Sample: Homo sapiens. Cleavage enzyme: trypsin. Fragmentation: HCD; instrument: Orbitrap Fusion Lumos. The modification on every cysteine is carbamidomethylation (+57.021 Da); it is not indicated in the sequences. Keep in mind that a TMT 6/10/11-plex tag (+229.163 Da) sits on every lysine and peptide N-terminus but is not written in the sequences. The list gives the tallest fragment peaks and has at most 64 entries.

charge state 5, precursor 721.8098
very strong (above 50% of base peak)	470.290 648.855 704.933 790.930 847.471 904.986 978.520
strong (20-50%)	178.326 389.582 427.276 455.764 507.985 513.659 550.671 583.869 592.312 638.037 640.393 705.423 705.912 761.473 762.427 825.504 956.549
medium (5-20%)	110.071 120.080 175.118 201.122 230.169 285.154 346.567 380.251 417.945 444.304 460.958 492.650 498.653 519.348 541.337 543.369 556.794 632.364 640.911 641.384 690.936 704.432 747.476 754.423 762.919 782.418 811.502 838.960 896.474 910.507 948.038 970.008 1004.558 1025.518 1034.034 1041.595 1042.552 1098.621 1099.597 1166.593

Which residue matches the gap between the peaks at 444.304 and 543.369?
The gap amounts to 99.065; the matching residue is valine (V) at residue mass 99.068.

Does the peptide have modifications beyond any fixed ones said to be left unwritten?
No.

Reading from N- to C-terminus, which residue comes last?
Arginine [R].

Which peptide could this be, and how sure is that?
ITVHKELELQFDLGNLLASDRNPPTGLR
Confidence in the match: 99%
Next best: none

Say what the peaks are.
790.93 (y15 2+); 470.29 (b8 3+); 704.93 (b8 2+); 847.47 (y16 2+); 648.86 (y12 2+); 978.52 (y18 2+); 904.99 (y17 2+); 550.67 (b10 3+); 761.47 (b9 2+); 825.50 (b10 2+); 638.04 (b12 3+); 389.58 (b6 3+); 592.31 (y11 2+); 507.99 (b9 3+); 427.28 (b7 3+); 956.55 (b12 2+); 455.76 (y8 2+); 583.87 (b6 2+); 120.08 (imm. F); 230.17 (cleaved tag); 519.35 (b5 2+); 175.12 (y1); 543.37 (b3); 896.47 (y17-NH3 2+); 346.57 (b5 3+); 1042.55 (y19 2+); 754.42 (y7); 110.07 (imm. H); 782.42 (y15-NH3 2+); 556.79 (y10 2+); 948.04 (b12-NH3 2+); 970.01 (y18-NH3 2+); 1166.59 (y11-NH3); 1034.03 (y19-NH3 2+); 444.30 (b2); 1098.62 (b15 2+); 838.96 (y16-NH3 2+); 201.12 (int TV); 285.15 (int LGN); 1041.60 (b14 2+)

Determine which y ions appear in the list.
y1, y7, y8, y10, y11, y12, y15, y16, y17, y18 and y19.

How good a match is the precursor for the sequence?
A theoretical m/z of 721.8101 puts the error at -0.5 ppm.

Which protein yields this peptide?
Ribosome biogenesis regulatory protein homolog (RRS1, Q15050), residues 24 to 51.